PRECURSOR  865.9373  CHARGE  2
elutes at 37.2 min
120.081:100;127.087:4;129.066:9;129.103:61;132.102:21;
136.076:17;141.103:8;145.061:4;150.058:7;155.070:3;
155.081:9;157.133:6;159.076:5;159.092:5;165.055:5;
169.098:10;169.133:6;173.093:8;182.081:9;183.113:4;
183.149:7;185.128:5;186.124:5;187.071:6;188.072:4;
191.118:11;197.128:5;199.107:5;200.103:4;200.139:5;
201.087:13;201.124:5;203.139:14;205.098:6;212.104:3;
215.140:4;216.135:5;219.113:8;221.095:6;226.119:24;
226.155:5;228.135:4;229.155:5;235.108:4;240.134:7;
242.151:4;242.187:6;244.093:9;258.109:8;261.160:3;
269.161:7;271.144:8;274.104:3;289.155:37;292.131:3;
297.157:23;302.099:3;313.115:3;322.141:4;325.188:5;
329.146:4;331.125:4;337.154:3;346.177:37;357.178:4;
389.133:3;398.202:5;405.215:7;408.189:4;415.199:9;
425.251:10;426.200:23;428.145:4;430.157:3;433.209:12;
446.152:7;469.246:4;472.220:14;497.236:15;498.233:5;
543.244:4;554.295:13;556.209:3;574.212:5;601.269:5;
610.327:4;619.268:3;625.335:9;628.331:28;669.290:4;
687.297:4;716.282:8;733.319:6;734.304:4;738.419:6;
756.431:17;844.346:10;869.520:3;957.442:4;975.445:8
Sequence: [+27.9949]-LFGSGEDQLKPAGAEAL
Confidence: 0.90
Chemical formula: C76H119N19O27
Matched intensity: 52%
Bonds covered: 10 of 16
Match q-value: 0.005
Protein match: Putative Outer membrane protein, OmpA/MotB family (NITMOv2_0198, A0A0K2G6R5)
Location: 307-323
Species: Nitrospira moscoviensis
Measured neutral mass: 1729.860 Da
Order not fixed by the main ion series: L1-F2, G5-E6, P11-E15
Peak identities: imm(F) at 120.081 | b3 at 346.177 | b2 at 289.155 | y7 at 628.331 | internal PAG at 226.119 | internal PAGA at 297.157 | internal PAGAE at 426.200 | y1 at 132.102 | y8 at 756.431 | internal PAGAEA at 497.236 | y2 at 203.139 | b5-18 at 472.220 | b4 at 433.209 | b8-18 at 844.346 | b4-18 at 415.199 | internal GAE at 258.109 | b9 at 975.445 | b2-18 at 271.144 | a4 at 405.215 | y8-18 at 738.419 | b6-18 at 601.269 | y2-18 at 185.128 | internal AGA at 200.103 | internal AGAE at 329.146 | b9-18 at 957.442 | b7 at 734.304 | internal DQL at 357.178 | internal GSGE at 331.125 | internal SGE at 274.104 | internal GED at 302.099 | internal GEDQ at 430.157 | b6 at 619.268 | y9 at 869.520 | internal SGED at 389.133 | internal FGS at 292.131 | a2 at 261.160

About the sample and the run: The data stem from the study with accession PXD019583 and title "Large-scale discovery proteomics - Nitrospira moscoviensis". The analysed material came from Nitrospira moscoviensis. Experimental condition: strain: M-1; genome: NZ_CP011801.1; material: cells; medium: NOB mineral salts medium with nitrite; setting: membrane bioreactor, steady state; extract: membrane protein fraction (DDM solubilised). Proteins were subjected to digestion with chymotrypsin. The experiment used Q Exactive as its mass spectrometer.